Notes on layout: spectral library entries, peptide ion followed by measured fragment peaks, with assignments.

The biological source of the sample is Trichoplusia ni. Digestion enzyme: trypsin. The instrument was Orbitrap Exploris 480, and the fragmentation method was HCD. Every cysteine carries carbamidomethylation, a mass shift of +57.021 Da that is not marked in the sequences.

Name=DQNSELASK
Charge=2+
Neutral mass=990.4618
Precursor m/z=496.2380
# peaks
129.0668  9.68
129.1032  18.53 y1-H2O
130.0874  10.63 y1-NH3
133.0617  100.00
133.0678  5.43
147.1138  22.05 y1
181.0627  4.81
184.0730  7.99 internal NS-H2O
199.0727  5.35
202.0839  12.84 internal NS
209.0570  12.09
210.0412  5.97
216.0995  9.99 a2
216.1363  8.12 y2-H2O
226.0833  20.86 b2-H2O
227.0675  30.49 b2-NH3
234.1460  48.07 y2
241.3980  4.32
244.0942  44.43 b2
272.1607  3.72 internal LAS
281.0892  5.08
305.1834  55.52 y3
310.1778  8.26
313.1169  6.51 internal NSE-H2O
323.0999  7.97
330.1680  8.55 internal SEL
331.1268  18.81 internal NSE
341.1122  7.70 b3-NH3
377.9816  4.29
386.4156  4.02
397.2109  5.48
418.2685  28.71 y4
429.7240  6.13 y8-H2O++
444.2122  7.27 internal NSEL
480.1386  4.17
529.3006  4.71 y5-H2O
547.3143  11.11 y5
616.3342  6.22 y6-H2O
634.3463  37.13 y6
685.3169  3.66
713.3541  4.59
730.3770  8.03 y7-H2O
731.3652  15.93 y7-NH3
748.3883  81.93 y7
836.0866  4.70
842.3964  5.74
859.4195  7.38 y8-NH3
Match probability: 99%

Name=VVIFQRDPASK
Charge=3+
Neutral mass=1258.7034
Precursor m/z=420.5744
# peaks
120.0816  14.56 imm(F)
129.1032  26.68 y1-H2O
130.0871  21.24 y1-NH3
131.0825  10.49 internal AS-CO
136.0770  13.84
141.1033  3.91 internal PA-CO
143.1192  6.33
147.1136  24.91 y1
159.0776  4.93 internal AS
159.0931  5.04
169.0986  4.14 internal PA
171.1143  5.35
171.1504  100.00 a2
184.5549  3.27
185.1663  15.42 internal VI-CO
198.1247  4.31
199.1453  27.69 b2
213.1612  3.64 internal VI
216.1361  11.15 y2-H2O
230.2767  3.27
233.1667  11.35 internal IF-CO
234.1462  45.26 y2
256.1311  7.60 internal PAS
261.1618  4.86 internal IF
305.1845  6.07 y3
333.1954  5.73
350.1385  5.06
384.2284  6.85 y4-H2O
400.1987  4.26 internal QRD
400.7260  4.51
402.2370  77.54 y4
404.2328  3.90
437.1716  4.03
471.3073  14.98
474.7511  28.34 y8++
519.2592  8.52
531.2946  41.31 y9++
545.3251  5.70 internal IFQR
547.2646  23.24 internal FQRD
570.3781  3.79
580.8295  10.36 y10++
588.3679  7.89
660.3511  69.87
671.4251  14.32
673.3734  4.34 y6
682.3261  12.46
687.4306  3.40
715.3571  8.71
742.4653  4.73
759.4213  28.15
769.3566  8.45
783.4077  3.45
785.3928  4.17
800.4459  15.50
801.4333  13.73 y7
820.4034  3.59
828.4447  18.66
887.4813  4.34
897.4645  6.06
915.4765  13.13
927.5147  5.91
930.4885  3.77 y8-H2O
931.4764  6.76 y8-NH3
948.4940  28.56 y8
Match probability: 99%

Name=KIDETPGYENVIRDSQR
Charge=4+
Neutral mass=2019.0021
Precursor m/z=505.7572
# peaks
120.0816  10.00
127.0875  2.74
129.1032  11.02
130.0874  3.42
136.0767  18.21 imm(Y)
147.1138  5.77
155.0824  3.69
166.0623  5.49
175.1200  3.56 y1
179.0827  4.50
186.1248  3.20
204.1354  7.87
231.1141  7.92
235.1208  2.31 b4-NH3++
249.1250  2.70
273.1362  14.11
284.1047  7.07
299.1154  2.20
301.1314  23.66
316.1424  3.93
318.1468  7.23 internal PGY
327.1111  2.22
333.1249  2.91
334.6755  1.99
344.1374  24.23
351.2045  8.98
387.7160  2.82 y6++
390.2121  5.29 y3
394.2005  5.18
403.2054  18.54
420.7114  2.79
437.2207  5.45
449.2210  1.95
458.2641  2.16 a4
465.2167  4.24
478.5789  8.42 y12+++
484.7380  10.98
486.2593  3.88 b4
494.2763  10.10 y8++
497.7278  5.33
514.2682  2.62
522.2388  2.59
540.2492  3.70
549.7881  2.15 y9-H2O++
558.7950  12.87 y9++
569.2964  3.58 b5-H2O
571.2905  6.14
587.3071  4.55 b5
640.3273  12.19 y10++
644.3156  1.90 y5-NH3
650.3340  4.72
660.3298  2.18 y11-NH3++
661.2759  4.01
668.3452  100.00
668.8384  31.67 y11++
677.7692  2.30
703.3569  2.54
708.8533  1.94 y12-NH3++
717.3649  15.33 y12++
741.3832  3.50 b7
757.4000  2.26 y6-NH3
798.8237  2.08
805.4037  3.69
865.3660  2.37
Match probability: 99%

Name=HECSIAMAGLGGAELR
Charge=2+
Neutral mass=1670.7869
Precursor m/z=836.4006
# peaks
129.1032  8.46
136.0052  3.13
138.0673  5.27
175.1206  10.88 y1
192.0669  3.90
209.5345  2.69
214.4667  3.39
221.1047  7.83
239.1152  31.62 a2
249.1006  12.54 b2-H2O
267.1104  78.66 b2
282.1476  3.41
284.1595  3.11
288.2048  15.19 y2
290.6353  3.26
318.1221  25.37
359.1046  4.91
405.1589  3.24
409.1342  6.14 b3-H2O
427.1432  9.99 b3
496.1654  8.47 b4-H2O
514.1755  12.12 b4
581.2536  4.68
599.2681  9.81 a5
602.3298  9.61 y6
609.2515  13.53 b5-H2O
627.2610  8.32 b5
668.5504  3.15
698.2982  21.15 b6
715.4131  5.29 y7
724.2092  3.10
753.3412  3.95
772.4374  28.69 y8
818.4012  7.90
827.4023  9.84 precursor-H2O++
829.3397  8.43 b7
843.4752  40.97 y9
872.3795  4.20 a8
900.3777  9.52 b8
974.5157  36.94 y10
1045.5510  84.52 y11
1070.4939  5.53 b10
1143.9147  3.30
1158.6410  18.63 y12
1245.6660  35.50 y13
1388.6880  3.70 y14-NH3
1389.6862  4.81 y14-NH3 iso1
1405.7020  100.00 y14
1405.9231  4.76
1534.7393  40.62 y15
Match probability: 99%